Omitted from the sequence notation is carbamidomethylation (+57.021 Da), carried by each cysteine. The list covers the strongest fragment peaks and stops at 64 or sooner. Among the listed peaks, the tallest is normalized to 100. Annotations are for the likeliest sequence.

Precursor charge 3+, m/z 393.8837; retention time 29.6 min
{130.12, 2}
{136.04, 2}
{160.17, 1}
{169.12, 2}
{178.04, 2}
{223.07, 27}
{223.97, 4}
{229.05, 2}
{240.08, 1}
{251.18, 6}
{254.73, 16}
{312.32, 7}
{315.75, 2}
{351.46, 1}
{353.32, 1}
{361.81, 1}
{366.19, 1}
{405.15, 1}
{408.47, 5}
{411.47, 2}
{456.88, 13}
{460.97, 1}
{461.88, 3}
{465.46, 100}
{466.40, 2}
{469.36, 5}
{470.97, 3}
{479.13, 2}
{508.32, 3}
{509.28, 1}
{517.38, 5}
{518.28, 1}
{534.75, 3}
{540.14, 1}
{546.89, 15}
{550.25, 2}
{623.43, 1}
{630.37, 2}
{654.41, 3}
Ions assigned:
y5 630.37
y7^2 408.47
y8^2 465.46
y9^2 546.89
b2 251.18
b5 550.25
b9-H2O^2 508.32
a2 223.07
Putative peptide: SYNNALEKLK (confidence 99%)
Mods: none
Chemical formula: C52H86N14O17
Error: -0.2 ppm
Intensity explained: 64%
Neutral mass: 1178.629 Da
Order not shown by the fragments: N4-A5, L6-K10

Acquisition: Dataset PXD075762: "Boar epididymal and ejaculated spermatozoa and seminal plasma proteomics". The sample was obtained from Sus scrofa domesticus. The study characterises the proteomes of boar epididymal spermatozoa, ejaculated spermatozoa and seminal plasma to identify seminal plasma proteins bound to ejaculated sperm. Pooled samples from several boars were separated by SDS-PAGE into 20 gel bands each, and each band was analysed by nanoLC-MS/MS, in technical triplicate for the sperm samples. Digestion enzyme: trypsin. Mass spectrometer: LTQ Orbitrap Velos. Fragmentation method: CID. MS2 resolution: low (0.5 m/z tolerance).